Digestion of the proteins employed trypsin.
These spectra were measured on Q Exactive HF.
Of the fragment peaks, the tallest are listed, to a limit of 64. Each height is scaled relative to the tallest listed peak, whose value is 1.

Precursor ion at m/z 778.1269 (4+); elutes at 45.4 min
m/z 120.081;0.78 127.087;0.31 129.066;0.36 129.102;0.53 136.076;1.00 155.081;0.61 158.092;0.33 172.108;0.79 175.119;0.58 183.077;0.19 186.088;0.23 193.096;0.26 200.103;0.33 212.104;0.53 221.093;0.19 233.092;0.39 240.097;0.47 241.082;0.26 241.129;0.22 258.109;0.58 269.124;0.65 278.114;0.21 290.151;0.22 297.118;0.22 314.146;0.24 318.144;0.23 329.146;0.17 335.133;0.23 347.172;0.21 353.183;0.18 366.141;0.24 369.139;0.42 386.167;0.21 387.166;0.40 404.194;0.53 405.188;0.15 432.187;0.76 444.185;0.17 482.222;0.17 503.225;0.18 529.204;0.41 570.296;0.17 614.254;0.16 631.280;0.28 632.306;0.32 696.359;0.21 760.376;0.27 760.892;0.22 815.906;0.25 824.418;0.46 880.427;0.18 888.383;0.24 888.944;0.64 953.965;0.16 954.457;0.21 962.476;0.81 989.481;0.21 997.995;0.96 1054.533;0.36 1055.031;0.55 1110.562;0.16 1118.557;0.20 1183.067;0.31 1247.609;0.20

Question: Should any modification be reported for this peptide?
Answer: No.

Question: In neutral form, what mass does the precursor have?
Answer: Applying (m/z − 1.00728) × 4 yields 3108.478 Da.

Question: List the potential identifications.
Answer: GGPGYNAQEQLAFEQQKYEQQQQQRR (prob. 0.99)

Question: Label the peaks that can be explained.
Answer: y1 at 175.12; y9++ at 632.31; y10++ at 696.36; y11++ at 760.38; y12++ at 824.42; y13++ at 888.94; y14++ at 962.48; y15++ at 998.00; y16++ at 1054.53; y17++ at 1118.56; y18++ at 1183.07; b3 at 212.10; b4 at 269.12; b5 at 432.19; y1-NH3 at 158.09; y12-NH3++ at 815.91; y13-NH3++ at 880.43; y14-NH3++ at 953.97; y15-NH3++ at 989.48; b6-NH3 at 529.20; a4 at 241.13; a5 at 404.19; internal GP-CO at 127.09; internal GP at 155.08; internal AQ-CO at 172.11; internal NA at 186.09; internal GY-CO at 193.10; internal AQ at 200.10; internal GY at 221.09; internal QE-H2O at 240.10; internal QE at 258.11; internal YN at 278.11; internal NAQ at 314.15; internal PGY at 318.14; internal AQE at 329.15; internal GYN at 335.13; internal QEQ at 386.17; internal PGYNA at 503.23; internal PGYNAQ at 631.28; immonium F at 120.08; immonium Y at 136.08; y16++ iso1 at 1055.03

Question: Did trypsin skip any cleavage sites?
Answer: Yes, 2; the enzyme did not cut after K17 and R25.

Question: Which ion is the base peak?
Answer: m/z 136.076 is assigned as immonium Y, that is, the immonium ion of tyrosine.